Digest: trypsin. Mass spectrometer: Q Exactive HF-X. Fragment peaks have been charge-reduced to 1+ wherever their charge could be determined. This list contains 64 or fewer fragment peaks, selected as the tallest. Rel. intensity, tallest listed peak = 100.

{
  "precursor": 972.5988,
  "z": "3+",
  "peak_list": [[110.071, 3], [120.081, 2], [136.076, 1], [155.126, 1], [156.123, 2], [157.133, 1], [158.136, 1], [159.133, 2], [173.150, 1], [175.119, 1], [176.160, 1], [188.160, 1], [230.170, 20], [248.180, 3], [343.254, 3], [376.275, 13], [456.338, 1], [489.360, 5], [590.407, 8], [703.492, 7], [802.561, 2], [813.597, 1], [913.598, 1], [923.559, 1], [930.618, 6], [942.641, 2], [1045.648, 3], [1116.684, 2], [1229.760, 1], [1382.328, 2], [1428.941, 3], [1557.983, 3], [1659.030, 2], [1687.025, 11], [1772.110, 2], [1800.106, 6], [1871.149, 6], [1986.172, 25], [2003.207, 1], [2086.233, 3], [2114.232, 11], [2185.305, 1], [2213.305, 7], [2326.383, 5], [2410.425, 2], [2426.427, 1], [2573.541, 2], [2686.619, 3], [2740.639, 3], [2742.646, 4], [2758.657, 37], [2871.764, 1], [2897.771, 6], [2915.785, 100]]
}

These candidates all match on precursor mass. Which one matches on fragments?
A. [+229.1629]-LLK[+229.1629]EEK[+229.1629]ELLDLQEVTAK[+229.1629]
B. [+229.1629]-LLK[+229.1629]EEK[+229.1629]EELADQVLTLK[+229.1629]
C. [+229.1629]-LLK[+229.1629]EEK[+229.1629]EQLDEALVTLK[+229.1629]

B
A count of matched b and y ions gives 8 for A, 23 for B and 13 for C.

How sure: 0.99
Identified fragments: 230.170 is tag ion | 343.254 is b(1) | 376.275 is y(1) | 456.338 is b(2) | 489.360 is y(2) | 590.407 is y(3) | 703.492 is y(4) | 802.561 is y(5) | 813.597 is b(3) | 913.598 is y(6)-17 | 930.618 is y(6) | 942.641 is b(4) | 1045.648 is y(7) | 1116.684 is y(8) | 1229.760 is y(9) | 1428.941 is b(6) | 1557.983 is b(7) | 1659.030 is a(8) | 1687.025 is b(8) | 1772.110 is a(9) | 1800.106 is b(9) | 1871.149 is b(10) | 1986.172 is b(11) | 2086.233 is a(12) | 2114.232 is b(12) | 2185.305 is a(13) | 2213.305 is b(13) | 2326.383 is b(14) | 2410.425 is b(15)-17 | 2573.541 is y(16) | 2915.785 is precursor